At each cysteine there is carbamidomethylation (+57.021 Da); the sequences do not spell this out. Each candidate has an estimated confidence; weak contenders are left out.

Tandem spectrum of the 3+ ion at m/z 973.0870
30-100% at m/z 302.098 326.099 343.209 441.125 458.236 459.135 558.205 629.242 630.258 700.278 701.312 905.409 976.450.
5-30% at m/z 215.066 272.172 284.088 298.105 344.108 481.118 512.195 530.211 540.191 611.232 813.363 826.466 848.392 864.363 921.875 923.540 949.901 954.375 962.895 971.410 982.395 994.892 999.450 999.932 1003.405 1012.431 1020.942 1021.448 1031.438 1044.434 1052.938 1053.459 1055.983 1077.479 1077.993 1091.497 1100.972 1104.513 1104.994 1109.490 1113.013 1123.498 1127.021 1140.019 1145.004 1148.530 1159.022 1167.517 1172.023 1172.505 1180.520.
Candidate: YDEDIAGVVIDN(+0.98)GSGM(+15.99)CKAGFAGDDAPR, 85%; or something else, 15%
Modifications: deamidation on N12 and oxidation on M16; Chemical formula: C121H185N33O47S2; Precursor error: -5.1 ppm; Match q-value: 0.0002; Species: Dreissena polymorpha; Neutral mass: 2916.239 Da
Explained peaks: 272.172 -> y2, 343.209 -> y3, 458.236 -> y4, 701.312 -> y7, 848.392 -> y8, 905.409 -> y9, 976.450 -> y10, 864.363 -> y17++, 921.875 -> y18++, 1077.479 -> y21++, 971.410 -> b18++, 962.895 -> b18-NH3++, 302.098 -> internal DDA

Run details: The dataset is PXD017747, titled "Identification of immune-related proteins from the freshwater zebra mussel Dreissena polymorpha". Sampled organism(s): Dreissena polymorpha. Enzyme used for proteolysis: trypsin. Note that the instrument was Q Exactive HF.